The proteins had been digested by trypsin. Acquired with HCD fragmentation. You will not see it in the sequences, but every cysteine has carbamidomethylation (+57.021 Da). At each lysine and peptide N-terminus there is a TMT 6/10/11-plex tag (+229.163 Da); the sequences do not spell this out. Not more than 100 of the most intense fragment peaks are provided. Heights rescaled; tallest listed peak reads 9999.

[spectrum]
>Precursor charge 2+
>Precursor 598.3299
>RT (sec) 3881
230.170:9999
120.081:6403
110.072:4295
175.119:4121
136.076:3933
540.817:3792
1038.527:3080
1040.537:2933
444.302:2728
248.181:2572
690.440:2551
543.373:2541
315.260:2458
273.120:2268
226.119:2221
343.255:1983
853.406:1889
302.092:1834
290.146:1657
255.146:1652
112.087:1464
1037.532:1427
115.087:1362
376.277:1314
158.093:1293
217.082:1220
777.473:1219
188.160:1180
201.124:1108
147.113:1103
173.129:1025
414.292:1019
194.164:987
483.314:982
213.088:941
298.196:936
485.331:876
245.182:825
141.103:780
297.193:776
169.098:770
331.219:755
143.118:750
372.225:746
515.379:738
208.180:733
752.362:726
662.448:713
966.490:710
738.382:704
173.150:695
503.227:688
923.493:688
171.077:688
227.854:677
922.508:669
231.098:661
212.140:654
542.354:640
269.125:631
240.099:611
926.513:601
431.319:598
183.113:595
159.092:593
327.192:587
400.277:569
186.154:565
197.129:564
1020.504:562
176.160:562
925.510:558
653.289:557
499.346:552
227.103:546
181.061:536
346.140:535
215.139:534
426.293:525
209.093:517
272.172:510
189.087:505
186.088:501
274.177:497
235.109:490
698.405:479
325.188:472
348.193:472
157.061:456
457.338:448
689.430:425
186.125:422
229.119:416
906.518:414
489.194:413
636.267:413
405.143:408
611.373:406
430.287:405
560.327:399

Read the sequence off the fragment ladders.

The precursor has m/z 598.3299 and charge 2+, which gives a neutral mass of 1194.645 Da.

y series, reading in from the C-terminus, initial value water plus a proton (19.018):
y2 290.146: +271.128 = possibly D + R (order not shown)
y(n) 653.289: +363.143 = a gap, left open
y(n) 752.362: +99.073 = V
y(n) 853.406: +101.044 = T
From the last y ion up to MH+: 342.25 = L/I with the terminal +229.16

b ions in order from the N-terminus, measured from a proton (1.007):
b1 343.255: +342.248 = L/I with the terminal +229.16
b2 444.302: +101.047 = T
b3 543.373: +99.071 = V
b4 690.440: +147.067 = F
b5 777.473: +87.033 = S
b6 906.518: +129.045 = E
Between the last b ion and the whole peptide (MH+ - H2O): 271.12 = possibly D + R (order not shown)

From these steps alone: LTVFSE[271.128]. Any L could be I.

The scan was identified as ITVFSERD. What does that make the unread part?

271.128 = RD (calculated 271.128)
Its calculated mass is 1194.645 Da, and the precursor gives 1194.645.

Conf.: 0.99
Peak assignments: {"Imm-R-17": 112.09, "Imm-F": 120.08, "cleaved tag": 230.17, "y2-17": 273.12, "y2": 290.15, "a1": 315.26, "b1": 343.26, "int. TVF": 348.19, "b2-18": 426.29, "b2": 444.30, "y4-17": 489.19, "a3": 515.38, "b3": 543.37, "y5-17": 636.27, "y5": 653.29, "a4": 662.45, "b4": 690.44, "y6": 752.36, "b5": 777.47, "y7": 853.41, "b6": 906.52}